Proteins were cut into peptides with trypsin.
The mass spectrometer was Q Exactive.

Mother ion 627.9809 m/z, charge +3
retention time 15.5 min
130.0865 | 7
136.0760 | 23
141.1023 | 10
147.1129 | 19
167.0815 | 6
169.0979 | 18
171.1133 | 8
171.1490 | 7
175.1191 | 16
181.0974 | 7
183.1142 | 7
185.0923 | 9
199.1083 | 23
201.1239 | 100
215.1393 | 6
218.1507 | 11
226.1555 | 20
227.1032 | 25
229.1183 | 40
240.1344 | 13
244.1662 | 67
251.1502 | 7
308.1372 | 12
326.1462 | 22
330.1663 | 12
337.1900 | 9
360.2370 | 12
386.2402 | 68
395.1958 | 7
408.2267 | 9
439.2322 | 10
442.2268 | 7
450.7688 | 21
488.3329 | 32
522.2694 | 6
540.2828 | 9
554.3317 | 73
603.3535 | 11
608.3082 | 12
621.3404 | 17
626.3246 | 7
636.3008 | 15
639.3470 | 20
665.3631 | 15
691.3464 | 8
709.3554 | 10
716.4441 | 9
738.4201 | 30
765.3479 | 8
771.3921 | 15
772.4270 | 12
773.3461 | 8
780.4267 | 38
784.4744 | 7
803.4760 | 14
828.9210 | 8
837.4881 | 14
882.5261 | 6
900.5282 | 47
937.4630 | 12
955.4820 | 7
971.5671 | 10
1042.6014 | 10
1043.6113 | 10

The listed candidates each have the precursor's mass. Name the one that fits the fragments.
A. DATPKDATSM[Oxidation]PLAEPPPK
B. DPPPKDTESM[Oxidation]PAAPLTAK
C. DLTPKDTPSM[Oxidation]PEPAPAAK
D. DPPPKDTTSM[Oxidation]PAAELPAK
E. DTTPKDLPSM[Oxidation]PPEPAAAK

C

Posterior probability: 99%
Annotated peaks: 130.0865 -> y1-NH3; 147.1129 -> y1; 201.1239 -> a2; 218.1507 -> y2; 229.1183 -> b2; 240.1344 -> int. APA; 330.1663 -> b3; 337.1900 -> int. PAPA; 386.2402 -> y4; 395.1958 -> int. PEPA; 408.2267 -> int. PAPAA; 554.3317 -> y6; 665.3631 -> y7-H2O; 771.3921 -> b7; 780.4267 -> y8; 937.4630 -> b9-H2O; 955.4820 -> b9
Likely also present: TSHITVVVAAPSLDGKRK [z=3] - 326.1462 -> b3; 439.2322 -> b4; 488.3329 -> y4; 540.2828 -> b5; 639.3470 -> b6; 716.4441 -> y6; 738.4201 -> b7; 803.4760 -> y7; 837.4881 -> b8; 900.5282 -> y8; 971.5671 -> y9; 1042.6014 -> y10